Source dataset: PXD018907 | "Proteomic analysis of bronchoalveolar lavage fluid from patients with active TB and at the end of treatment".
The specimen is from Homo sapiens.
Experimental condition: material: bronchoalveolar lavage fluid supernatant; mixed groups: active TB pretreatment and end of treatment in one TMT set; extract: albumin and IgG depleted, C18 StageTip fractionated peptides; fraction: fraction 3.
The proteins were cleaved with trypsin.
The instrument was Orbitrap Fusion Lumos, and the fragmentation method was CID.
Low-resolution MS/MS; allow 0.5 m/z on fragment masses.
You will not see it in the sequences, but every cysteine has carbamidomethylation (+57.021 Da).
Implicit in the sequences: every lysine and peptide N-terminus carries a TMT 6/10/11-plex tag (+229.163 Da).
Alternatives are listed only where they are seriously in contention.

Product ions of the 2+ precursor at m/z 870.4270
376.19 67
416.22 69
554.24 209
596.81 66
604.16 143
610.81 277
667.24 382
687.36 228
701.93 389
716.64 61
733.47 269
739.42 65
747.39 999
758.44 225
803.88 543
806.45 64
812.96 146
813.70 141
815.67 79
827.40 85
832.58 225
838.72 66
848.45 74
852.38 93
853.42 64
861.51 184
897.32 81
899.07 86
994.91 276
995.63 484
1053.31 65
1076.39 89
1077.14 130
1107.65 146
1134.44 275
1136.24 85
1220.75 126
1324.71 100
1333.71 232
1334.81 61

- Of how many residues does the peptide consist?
  Residue count: 12.

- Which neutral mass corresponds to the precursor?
  1738.839 Da, found by subtracting 1.00728 from the m/z and multiplying the difference by 2.

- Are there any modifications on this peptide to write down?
  No, none.

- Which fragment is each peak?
  b2 at 416.22, b3-H2O or b7^2 at 554.24, b9^2 at 667.24, b4 at 687.36, b10^2 at 747.39, b11^2 at 803.88, b5 at 815.67, prec-H2O^2 at 861.51, b7 at 1107.65, b8 at 1220.75, y10 at 1324.71, b9 at 1333.71, b9 13C at 1334.81

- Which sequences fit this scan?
  ADRDQYELLCLD (0.99)

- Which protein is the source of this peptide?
  Serotransferrin (TF, P02787), residues 237 to 248.